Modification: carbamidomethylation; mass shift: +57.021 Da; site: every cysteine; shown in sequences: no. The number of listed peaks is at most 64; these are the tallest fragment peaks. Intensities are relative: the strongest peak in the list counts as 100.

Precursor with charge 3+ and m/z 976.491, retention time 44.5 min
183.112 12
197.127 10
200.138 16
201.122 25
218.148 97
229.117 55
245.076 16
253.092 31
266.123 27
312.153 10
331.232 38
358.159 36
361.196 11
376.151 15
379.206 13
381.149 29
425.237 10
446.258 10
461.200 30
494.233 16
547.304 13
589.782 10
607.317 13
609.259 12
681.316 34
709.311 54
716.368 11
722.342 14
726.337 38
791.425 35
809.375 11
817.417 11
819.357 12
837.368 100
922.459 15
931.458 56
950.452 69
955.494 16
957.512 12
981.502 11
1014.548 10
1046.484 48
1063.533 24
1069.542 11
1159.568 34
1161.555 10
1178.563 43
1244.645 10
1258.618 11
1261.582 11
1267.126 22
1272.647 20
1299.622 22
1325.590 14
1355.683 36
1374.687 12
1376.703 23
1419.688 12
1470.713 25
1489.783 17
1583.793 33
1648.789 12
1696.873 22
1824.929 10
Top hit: LDEVDHQILDM[+15.9949]LIDNTRVPFTDIAK (confidence 0.99)
Calculated mass: 2926.4746 Da
Backbone bonds with an ion: 15 of 24
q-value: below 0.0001
Protein: Transcriptional regulator, AsnC family (Fjoh_2805, A5FG46)
Organism: Flavobacterium johnsoniae
Precursor neutral mass: 2926.451 Da
Fragment ions: 197.127 [internal-VP] | 200.138 [y2-H2O] | 201.122 [a2] | 218.148 [y2] | 229.117 [b2] | 245.076 [internal-DE] | 253.092 [internal-DH] | 266.123 [internal-HQ] | 331.232 [y3] | 358.159 [b3] | 376.151 [internal-LDM[+15.9949]] | 379.206 [internal-HQI] | 381.149 [internal-DHQ] | 446.258 [y4] | 461.200 [internal-PFTD] | 494.233 [internal-DHQI] | 547.304 [y5] | 589.782 [b10++] | 681.316 [a6] | 709.311 [b6] | 791.425 [y7] | 809.375 [a7] | 819.357 [b7-H2O] | 837.368 [b7] | 922.459 [a8] | 950.452 [b8] | 1063.533 [b9] | 1178.563 [b10] | 1244.645 [y11-NH3] | 1325.590 [b11] | 1374.687 [b12-CH4SO] | 1376.703 [y12] | 1489.783 [y13] | 1648.789 [b14-H2O]

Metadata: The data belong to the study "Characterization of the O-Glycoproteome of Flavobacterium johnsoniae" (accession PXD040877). The sample was obtained from Flavobacterium johnsoniae UW101. Recorded for this sample: strain: UW101; material: soluble fraction; extract: SDS-PAGE gel bands, trypsin digest. The peptides come from proteins digested with trypsin. Mass spectrometer: Orbitrap Fusion Lumos.